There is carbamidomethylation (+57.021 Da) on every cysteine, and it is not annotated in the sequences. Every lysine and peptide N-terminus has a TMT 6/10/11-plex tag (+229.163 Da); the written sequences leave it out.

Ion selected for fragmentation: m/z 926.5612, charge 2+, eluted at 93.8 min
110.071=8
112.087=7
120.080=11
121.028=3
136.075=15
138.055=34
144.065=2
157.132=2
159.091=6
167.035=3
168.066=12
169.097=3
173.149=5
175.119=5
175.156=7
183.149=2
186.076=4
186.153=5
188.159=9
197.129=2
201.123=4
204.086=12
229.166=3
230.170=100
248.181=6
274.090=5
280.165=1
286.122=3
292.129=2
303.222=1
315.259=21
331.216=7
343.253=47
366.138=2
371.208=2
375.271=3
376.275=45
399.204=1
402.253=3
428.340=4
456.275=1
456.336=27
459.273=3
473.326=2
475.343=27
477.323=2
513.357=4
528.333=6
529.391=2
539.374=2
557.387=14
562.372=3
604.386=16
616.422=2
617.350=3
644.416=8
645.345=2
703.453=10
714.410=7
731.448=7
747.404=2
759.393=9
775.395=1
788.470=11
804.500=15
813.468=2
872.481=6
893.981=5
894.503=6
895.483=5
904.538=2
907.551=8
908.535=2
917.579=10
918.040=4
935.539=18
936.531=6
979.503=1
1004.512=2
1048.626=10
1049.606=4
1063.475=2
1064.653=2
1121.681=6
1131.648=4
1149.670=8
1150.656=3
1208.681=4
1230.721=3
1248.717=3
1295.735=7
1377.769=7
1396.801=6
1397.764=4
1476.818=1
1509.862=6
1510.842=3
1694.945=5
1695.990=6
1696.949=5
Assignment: LLTSSGFITVEVK
Match probability: 99%
Alternatives: n/a
Molecular formula: C80[13C]8H148N16[15N]2O24 | Precursor error: -2.4 ppm | Matched intensity: 60% | Bond coverage: 12 of 12 | Protein: Pregnancy zone protein-like (PZP, A0ABI7YCX2) | Location: 93-105 | Species: Felis catus | Measured neutral mass: 1851.108 Da | Residues whose order the peaks leave open: none
Matched peaks: [(376.275, "y1"), (475.343, "y2"), (604.386, "y3"), (703.453, "y4"), (804.500, "y5"), (917.579, "y6"), (1064.653, "y7"), (1121.681, "y8"), (1295.735, "y10"), (1396.801, "y11"), (1509.862, "y12"), (343.253, "b1"), (456.336, "b2"), (557.387, "b3"), (644.416, "b4"), (731.448, "b5"), (788.470, "b6"), (935.539, "b7"), (1048.626, "b8"), (1149.670, "b9"), (1377.769, "b11"), (539.374, "b3-18"), (1131.648, "b9-18"), (1230.721, "b10-18"), (315.259, "a1"), (428.340, "a2"), (529.391, "a3"), (616.422, "a4"), (918.040, "prec-17(2+)"), (201.123, "int(TV)"), (292.129, "int(SGF)"), (120.080, "imm F"), (230.170, "whole tag")]

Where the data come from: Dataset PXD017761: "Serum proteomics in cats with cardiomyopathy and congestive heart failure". Source organism: Felis catus. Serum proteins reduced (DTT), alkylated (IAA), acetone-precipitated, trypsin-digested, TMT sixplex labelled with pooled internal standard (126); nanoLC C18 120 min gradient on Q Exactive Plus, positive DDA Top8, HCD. Experimental condition: material: serum. The digestion used trypsin.